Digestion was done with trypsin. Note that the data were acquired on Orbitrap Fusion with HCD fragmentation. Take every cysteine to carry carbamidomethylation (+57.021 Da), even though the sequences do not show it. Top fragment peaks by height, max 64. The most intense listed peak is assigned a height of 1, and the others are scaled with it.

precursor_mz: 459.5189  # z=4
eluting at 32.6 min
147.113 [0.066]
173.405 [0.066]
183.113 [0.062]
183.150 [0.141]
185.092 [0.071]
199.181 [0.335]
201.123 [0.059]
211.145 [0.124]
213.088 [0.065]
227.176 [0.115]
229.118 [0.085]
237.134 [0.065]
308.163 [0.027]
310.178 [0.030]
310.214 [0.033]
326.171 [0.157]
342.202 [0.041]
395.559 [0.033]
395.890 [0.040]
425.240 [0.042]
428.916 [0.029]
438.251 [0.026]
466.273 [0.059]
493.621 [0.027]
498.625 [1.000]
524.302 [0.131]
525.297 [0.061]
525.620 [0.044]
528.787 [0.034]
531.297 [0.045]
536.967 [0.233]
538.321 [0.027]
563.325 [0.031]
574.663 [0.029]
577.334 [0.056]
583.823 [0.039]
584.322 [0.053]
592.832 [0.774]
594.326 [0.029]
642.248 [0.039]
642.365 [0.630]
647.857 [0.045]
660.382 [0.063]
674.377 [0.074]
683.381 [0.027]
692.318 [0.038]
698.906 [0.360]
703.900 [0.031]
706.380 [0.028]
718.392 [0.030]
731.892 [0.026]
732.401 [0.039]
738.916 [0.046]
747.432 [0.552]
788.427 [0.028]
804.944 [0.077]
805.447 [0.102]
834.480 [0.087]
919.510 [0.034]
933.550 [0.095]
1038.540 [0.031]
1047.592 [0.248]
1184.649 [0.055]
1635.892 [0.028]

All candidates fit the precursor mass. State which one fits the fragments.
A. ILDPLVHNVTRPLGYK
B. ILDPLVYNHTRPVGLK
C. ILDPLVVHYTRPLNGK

A
Matched ions (b and y): 20 for A, 16 for B and 14 for C.

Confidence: very high
Ions assigned: {"y1": 147.113, "y2": 310.178, "y5": 577.334, "y7": 834.480, "y8": 933.550, "y9": 1047.592, "y9++": 524.302, "y10": 1184.649, "y10++": 592.832, "y10+++": 395.559, "y11++": 642.365, "y12++": 698.906, "y12+++": 466.273, "y13++": 747.432, "y13+++": 498.625, "y14++": 804.944, "y14+++": 536.967, "y15+++": 574.663, "b2": 227.176, "b3": 342.202, "y10-H2O++": 583.823, "y10-NH3++": 584.322, "y13-NH3++": 738.916, "a2": 199.181, "internal VT-H2O": 183.113, "internal PL-CO": 183.150, "internal DP-CO": 185.092, "internal VT": 201.123, "internal PL": 211.145, "internal DP": 213.088, "internal LD": 229.118, "internal VH": 237.134, "internal PLV": 310.214, "internal LDP": 326.171, "internal DPLV": 425.240, "internal PLVHNV": 660.382, "y10+++ M+1": 395.890, "y14++ M+1": 805.447}